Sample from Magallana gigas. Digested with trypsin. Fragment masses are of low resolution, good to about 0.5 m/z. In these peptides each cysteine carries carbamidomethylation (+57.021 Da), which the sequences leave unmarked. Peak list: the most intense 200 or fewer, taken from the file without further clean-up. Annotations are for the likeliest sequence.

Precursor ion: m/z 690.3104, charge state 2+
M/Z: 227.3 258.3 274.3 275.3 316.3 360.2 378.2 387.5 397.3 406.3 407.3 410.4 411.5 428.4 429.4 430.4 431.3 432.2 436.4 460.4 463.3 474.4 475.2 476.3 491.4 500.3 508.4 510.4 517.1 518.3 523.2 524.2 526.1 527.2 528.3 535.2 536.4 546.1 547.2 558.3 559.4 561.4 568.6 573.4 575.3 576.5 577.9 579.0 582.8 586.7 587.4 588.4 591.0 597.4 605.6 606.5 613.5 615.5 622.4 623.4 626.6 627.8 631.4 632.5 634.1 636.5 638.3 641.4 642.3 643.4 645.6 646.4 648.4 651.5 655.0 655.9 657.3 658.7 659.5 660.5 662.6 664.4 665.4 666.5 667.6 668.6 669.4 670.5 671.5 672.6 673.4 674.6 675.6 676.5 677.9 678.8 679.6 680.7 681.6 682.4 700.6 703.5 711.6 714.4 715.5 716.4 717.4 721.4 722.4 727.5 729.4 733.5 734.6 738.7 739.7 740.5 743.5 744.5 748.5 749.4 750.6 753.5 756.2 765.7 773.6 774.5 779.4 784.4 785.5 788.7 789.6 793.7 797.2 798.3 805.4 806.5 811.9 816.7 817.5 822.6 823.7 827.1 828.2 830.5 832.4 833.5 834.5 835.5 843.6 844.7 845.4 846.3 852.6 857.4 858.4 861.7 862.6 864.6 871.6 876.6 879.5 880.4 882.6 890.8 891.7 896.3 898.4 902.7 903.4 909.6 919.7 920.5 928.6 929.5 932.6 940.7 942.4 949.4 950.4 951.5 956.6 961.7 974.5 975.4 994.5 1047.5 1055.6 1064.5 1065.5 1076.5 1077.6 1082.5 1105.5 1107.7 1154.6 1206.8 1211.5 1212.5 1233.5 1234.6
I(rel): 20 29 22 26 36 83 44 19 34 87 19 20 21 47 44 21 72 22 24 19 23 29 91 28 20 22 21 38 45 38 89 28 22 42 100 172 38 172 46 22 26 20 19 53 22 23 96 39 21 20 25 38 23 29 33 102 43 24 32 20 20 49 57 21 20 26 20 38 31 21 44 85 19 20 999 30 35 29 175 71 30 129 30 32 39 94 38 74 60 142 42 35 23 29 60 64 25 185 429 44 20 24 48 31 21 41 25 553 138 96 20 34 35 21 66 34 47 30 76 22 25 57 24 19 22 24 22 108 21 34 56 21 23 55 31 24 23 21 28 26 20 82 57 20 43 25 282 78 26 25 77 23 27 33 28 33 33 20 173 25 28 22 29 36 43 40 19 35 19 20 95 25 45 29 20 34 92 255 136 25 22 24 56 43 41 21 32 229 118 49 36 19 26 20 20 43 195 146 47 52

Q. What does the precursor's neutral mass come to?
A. In daltons, 1378.606, from (m/z − 1.00728) × 2.

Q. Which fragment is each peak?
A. {"316.3": "b3", "406.3": "y3", "407.3": "y3+i", "431.3": "b4", "432.2": "b4+i", "475.2": "y8^2", "528.3": "b5-H2O", "535.2": "y4", "536.4": "y4+i", "546.1": "b5", "547.2": "b5+i", "606.5": "y10^2", "655.0": "y11^2", "664.4": "y5", "665.4": "y5+i", "681.6": "precursor-H2O^2", "716.4": "b7", "717.4": "b7+i", "721.4": "y6", "722.4": "y6+i", "834.5": "y7", "835.5": "y7+i", "845.4": "b8", "846.3": "b8+i", "949.4": "y8", "950.4": "y8+i", "974.5": "b9", "975.4": "b9+i", "1064.5": "y9", "1065.5": "y9+i", "1105.5": "b10", "1211.5": "y10", "1212.5": "y10+i", "1233.5": "b11"}

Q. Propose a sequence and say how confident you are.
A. APFDDLGEEMQK
Probability correct: 0.99

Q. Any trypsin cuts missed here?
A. None present.

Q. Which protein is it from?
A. Solute carrier family 2, facilitated glucose transporter member 1 (CGI_10027842, K1QTP5), residues 565 to 576; it is shared, with other genes numbering 1.

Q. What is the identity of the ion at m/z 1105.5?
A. Assignment for m/z 1105.5: b10, i.e. the first 10 residues (APFDDLGEEM), charge 1+.